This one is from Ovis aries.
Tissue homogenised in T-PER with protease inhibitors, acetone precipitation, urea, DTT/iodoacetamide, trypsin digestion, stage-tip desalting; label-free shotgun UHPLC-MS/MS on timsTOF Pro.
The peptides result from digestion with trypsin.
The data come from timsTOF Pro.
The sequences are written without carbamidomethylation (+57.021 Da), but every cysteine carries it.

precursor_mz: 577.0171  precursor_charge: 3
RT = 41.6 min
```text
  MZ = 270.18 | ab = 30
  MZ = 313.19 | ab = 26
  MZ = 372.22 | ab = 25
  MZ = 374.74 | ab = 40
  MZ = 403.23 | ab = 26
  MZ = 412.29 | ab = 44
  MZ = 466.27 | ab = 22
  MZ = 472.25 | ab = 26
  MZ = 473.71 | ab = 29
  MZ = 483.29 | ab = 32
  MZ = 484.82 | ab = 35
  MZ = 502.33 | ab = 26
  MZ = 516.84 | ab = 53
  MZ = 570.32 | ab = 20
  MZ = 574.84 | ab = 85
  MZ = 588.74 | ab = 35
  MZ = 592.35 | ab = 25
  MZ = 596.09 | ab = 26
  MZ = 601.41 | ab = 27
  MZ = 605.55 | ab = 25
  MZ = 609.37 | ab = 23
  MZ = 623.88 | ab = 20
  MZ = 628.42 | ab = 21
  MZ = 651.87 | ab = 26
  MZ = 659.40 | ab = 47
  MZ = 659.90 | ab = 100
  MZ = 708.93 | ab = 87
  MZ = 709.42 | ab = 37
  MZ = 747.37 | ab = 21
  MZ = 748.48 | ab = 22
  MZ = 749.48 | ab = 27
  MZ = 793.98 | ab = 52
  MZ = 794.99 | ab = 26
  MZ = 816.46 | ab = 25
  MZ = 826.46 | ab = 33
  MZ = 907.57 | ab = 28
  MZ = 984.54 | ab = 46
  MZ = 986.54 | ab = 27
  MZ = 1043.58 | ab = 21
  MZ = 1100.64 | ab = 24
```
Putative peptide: (+43.01)-VGLVAVDKGVFVLNKK
Match probability: 75%
Alternatives: another sequence or form (25%)
Observed mass: 1728.029 Da
Fragment annotation:
502.33: y4
601.41: y5
748.48: y6
374.74: y6++
516.84: y9++
623.88: y11++
659.40: y12++
708.93: y13++
793.98: y15++
313.19: b3
483.29: b5
372.22: y3-NH3
403.23: int(GVFV)